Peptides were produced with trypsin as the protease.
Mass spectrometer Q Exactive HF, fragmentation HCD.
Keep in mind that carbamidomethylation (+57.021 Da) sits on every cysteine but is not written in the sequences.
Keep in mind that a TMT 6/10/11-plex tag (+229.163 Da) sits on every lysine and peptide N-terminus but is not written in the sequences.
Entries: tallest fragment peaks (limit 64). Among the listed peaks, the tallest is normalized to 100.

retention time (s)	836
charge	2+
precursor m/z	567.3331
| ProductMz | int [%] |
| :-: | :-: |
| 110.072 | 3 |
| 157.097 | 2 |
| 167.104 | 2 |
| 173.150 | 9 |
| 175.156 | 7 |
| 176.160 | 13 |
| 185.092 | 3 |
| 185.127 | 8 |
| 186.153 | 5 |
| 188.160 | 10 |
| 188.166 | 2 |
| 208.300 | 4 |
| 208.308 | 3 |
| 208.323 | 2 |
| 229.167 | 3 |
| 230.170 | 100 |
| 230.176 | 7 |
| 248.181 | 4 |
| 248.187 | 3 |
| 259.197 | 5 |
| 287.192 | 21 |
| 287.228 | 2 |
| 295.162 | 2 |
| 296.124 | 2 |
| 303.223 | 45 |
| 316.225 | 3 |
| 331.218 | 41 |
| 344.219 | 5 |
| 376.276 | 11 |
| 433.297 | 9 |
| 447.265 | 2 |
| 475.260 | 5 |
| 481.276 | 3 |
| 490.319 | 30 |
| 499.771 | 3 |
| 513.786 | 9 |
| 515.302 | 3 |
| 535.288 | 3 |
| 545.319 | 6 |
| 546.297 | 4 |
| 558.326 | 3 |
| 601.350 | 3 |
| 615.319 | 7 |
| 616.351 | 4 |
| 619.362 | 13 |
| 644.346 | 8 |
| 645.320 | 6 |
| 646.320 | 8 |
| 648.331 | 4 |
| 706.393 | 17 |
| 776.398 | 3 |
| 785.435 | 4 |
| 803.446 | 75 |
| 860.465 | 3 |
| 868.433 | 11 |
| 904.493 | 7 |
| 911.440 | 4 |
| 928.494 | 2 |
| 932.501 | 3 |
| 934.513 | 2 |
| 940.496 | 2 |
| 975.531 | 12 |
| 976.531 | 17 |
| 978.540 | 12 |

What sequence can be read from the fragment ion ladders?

Given a precursor m/z of 567.3331 and a charge of 2+, the neutral mass equals 1132.652 Da.

y fragments, read from the C-terminus, starting with one water and one proton (19.018):
y1 376.276: +357.258 = K(+229.16)
y2 433.297: +57.021 = G
y3 490.319: +57.022 = G
y4 619.362: +129.043 = E
y5 706.393: +87.031 = S
y6 803.446: +97.053 = P
Interval from the last y ion to the full peptide (MH+): 330.21 = T with the terminal +229.16

The b series goes from the N-terminus, and its starting value is a proton (1.007):
b1 331.218: +330.211 = T with the terminal +229.16
b3 515.302: +184.084 = a gap (could be P + S, in either order)
b4 644.346: +129.044 = E
Last b ion to whole peptide (MH+, less water): 471.30 = a gap (could be K(+229.16) + N, in either order)

With a calculated mass of 1132.649 Da, TPSEGGK is the matched peptide.

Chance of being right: 0.99
Ion assignments: 157.10 [int PS-CO]; 185.09 [int PS]; 230.17 [intact tag]; 303.22 [a1]; 331.22 [b1]; 376.28 [y1]; 433.30 [y2]; 490.32 [y3]; 515.30 [b3]; 558.33 [precursor-H2O^2]; 601.35 [y4-H2O]; 616.35 [a4]; 619.36 [y4]; 644.35 [b4]; 706.39 [y5]; 785.44 [y6-H2O]; 803.45 [y6]